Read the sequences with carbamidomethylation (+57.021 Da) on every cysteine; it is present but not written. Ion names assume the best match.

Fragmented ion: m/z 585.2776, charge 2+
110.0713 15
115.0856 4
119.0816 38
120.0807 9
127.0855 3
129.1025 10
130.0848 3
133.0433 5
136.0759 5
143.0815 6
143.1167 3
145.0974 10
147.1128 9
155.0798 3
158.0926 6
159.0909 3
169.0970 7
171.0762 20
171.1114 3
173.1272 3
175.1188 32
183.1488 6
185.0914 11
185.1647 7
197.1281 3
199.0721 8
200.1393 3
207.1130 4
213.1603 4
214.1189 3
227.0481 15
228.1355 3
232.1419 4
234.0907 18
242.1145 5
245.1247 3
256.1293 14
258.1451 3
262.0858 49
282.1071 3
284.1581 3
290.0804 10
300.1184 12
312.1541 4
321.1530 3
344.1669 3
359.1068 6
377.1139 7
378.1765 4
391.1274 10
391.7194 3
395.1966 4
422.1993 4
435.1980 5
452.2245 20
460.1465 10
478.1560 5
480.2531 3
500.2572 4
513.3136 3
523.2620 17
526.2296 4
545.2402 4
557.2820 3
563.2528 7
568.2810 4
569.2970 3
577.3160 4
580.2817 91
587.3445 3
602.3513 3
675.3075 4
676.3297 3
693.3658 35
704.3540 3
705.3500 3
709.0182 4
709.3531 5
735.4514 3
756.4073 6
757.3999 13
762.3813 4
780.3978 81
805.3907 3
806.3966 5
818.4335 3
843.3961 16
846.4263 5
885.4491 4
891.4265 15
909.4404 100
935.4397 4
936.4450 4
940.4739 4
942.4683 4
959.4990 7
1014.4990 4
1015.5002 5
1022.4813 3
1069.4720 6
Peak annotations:
175.1188  y1
843.3961  y9
256.1293  b3
185.0914  b2
158.0926  y1-NH3
232.1419  y2
675.3075  y7
422.1993  y9 2+
805.3907  b10-H2O
228.1355  a3
Call: (+42.01)-AAAAPAAAGEDGR 0.90
Precursor mass error: -5.7 ppm; Intensity explained: 10%; Backbone bonds with an ion: 6 of 12; Source protein: Rab GTPase-binding effector protein 2 (RABEP2, A4FUG8); Protein's organism: Bos taurus; Measured neutral mass: 1168.541 Da

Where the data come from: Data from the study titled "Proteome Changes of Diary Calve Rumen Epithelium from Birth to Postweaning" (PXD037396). The sample originates from Bos taurus. enzyme=trypsin. Instrument: Q Exactive HF; fragmentation: HCD.